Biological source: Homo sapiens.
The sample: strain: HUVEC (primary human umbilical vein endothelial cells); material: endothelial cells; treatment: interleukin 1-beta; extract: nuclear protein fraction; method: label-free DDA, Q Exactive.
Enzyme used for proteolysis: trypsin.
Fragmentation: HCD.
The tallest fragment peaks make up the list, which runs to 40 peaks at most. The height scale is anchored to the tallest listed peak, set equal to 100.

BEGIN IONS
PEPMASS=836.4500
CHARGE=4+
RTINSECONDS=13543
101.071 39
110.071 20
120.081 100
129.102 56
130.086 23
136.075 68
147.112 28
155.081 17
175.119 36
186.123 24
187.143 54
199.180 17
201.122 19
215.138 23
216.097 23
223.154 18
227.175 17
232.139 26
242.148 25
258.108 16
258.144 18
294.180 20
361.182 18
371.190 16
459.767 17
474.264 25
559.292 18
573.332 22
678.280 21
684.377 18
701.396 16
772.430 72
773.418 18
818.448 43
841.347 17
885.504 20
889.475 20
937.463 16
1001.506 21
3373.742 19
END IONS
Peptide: ATEKFQLAVEALEQEKQGLQSQIAQVLEGR as its M+1 isotope [likely]; alternatively ATEKFQLAVEALEQ[Deamidated]EKQGLQSQIAQVLEGR [unlikely]; alternatively ATEKFQLAVEALEQEKQ[Deamidated]GLQSQIAQVLEGR [unlikely]
Protein: Nestin (NES, P48681)
Taxon: Homo sapiens
Neutral mass: 3341.771 Da (M+1 peak)
Explained peaks (best match): y1 (175.12); y2 (232.14); y3 (361.18); y4 (474.26); y5 (573.33); y6 (701.40); y7 (772.43); y8 (885.50); b7 (818.45); b8 (889.48); b10²⁺ (559.29); y6-NH3 (684.38); b2-H2O (155.08); int(QS) (216.10); int(QL) (242.15); int(EQ) (258.11); int(EK) (258.14); int(LEQ) (371.19); immonium Q (101.07); immonium F (120.08)